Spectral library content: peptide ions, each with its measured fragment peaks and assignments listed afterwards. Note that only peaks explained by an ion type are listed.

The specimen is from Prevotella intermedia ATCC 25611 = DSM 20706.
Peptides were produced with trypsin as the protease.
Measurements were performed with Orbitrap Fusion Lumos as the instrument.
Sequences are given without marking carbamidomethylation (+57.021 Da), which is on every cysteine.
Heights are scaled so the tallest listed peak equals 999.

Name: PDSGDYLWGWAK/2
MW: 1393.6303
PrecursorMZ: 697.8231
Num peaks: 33
129.102 217 y_1-H2O
130.086 153 y_1-NH3
136.076 128 imm. Y
147.113 313 y_1
159.092 361 imm. W
185.092 709 a_2
213.087 999 b_2
218.150 405 y_2
244.109 80 int WG
260.088 75 int DSG
300.120 276 b_3
339.131 79 b_4-H2O
404.230 253 y_3
430.188 85 int WGW
454.158 186 b_5-H2O
461.252 846 y_4
472.169 357 b_5
501.226 75 int WGWA
607.237 87 a_6
635.232 126 b_6
647.332 772 y_5
688.821 117 precursor-H2O 2+
689.320 122 precursor-H2O 2+ iso1
720.322 156 a_7
748.317 129 b_7
760.415 323 y_6
923.478 406 y_7
991.417 91 b_9
1038.505 164 y_8
1095.527 286 y_9
1182.559 853 y_10
1279.576 81 y_11-H2O
1297.586 796 y_11
Assignment confidence: confident